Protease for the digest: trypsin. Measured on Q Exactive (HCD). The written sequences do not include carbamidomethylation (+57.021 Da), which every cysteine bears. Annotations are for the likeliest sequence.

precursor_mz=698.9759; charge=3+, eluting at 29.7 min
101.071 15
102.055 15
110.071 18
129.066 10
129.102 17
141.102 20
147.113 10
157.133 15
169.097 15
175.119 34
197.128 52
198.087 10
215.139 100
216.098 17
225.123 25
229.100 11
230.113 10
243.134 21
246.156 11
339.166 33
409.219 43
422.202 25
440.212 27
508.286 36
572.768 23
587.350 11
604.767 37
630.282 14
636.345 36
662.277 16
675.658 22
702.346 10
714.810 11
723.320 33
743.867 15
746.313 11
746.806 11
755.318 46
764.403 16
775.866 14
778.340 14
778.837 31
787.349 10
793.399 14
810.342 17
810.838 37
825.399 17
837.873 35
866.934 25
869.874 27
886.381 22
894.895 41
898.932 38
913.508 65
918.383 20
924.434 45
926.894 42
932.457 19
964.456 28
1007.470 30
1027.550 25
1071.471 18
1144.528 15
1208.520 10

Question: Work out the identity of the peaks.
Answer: y(1)+ +R at 175.119; y(2)+ +A at 246.156; y(3)+ +Y at 409.219; y(4)+ +V at 508.286; y(5)+ +Q at 636.345; y(6)+ +Q at 764.403; y(7)+ +C at 924.434; y(8)+ +M(+15.99) at 1071.471; y(9)+ +H at 1208.520; y(9)++ at 604.767; y(10)++ +D at 662.277; y(11)++ +W at 755.318; y(13)++ +TQ at 869.874; y(14)++ +N at 926.894; b(2)+ +EL at 243.134; y(8)-CH4SO+ at 1007.470; y(9)-CH4SO+ at 1144.528; y(9)-CH4SO++ at 572.768; y(10)-CH4SO++ at 630.282; y(11)-CH4SO++ at 723.320; y(11)-H2O++ at 746.313; y(11)-NH3++ at 746.806; y(12)-H2O++ at 810.342; y(12)-NH3++ at 810.838; y(13)-CH4SO++ at 837.873; y(14)-CH4SO++ at 894.895; y(14)-NH3++ at 918.383; b(2)-H2O+ at 225.123; b(3)-H2O+ at 339.166; b(4)-H2O+ at 440.212; a(1)+ at 102.055; a(2)+ at 215.139; int(NT-H2O) at 198.087; int(NT) at 216.098; int(TQ) at 230.113; Q immonium at 101.071; H immonium at 110.071

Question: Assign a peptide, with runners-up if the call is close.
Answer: ELNTQWDHM(+15.99)CQQVYAR, 99%